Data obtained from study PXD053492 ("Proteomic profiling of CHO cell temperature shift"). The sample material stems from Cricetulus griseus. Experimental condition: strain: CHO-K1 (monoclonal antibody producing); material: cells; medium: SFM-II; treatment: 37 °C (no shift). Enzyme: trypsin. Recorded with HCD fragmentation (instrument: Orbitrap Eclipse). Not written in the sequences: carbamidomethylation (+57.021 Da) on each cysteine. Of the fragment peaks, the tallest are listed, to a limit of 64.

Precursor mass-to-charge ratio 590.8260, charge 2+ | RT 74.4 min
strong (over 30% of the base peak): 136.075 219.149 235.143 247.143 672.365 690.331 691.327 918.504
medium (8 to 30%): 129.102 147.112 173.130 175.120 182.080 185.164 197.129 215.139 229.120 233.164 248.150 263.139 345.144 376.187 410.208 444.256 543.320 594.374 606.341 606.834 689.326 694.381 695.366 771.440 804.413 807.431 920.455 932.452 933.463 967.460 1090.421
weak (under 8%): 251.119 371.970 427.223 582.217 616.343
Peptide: YVFVEVAPTR, probability 0.90
Modifications: none
Share of listed intensity explained: 34%
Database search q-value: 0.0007
Protein match: Mitochondrial import inner membrane translocase subunit Tim21 (Timm21, G3IBV8)
Residues: 223-232
Protein's organism: Cricetulus griseus
Order taken from the database: Y1-V2, A7-T9
Explained peaks: 175.120 (y1 +R), 444.256 (y4 +APT), 543.320 (y5 +V), 672.365 (y6 +E), 771.440 (y7 +V), 918.504 (y8 +F), 263.139 (b2 +YV), 410.208 (b3 +F), 235.143 (a2), 376.187 (internal FVE), 136.075 (imm(Y))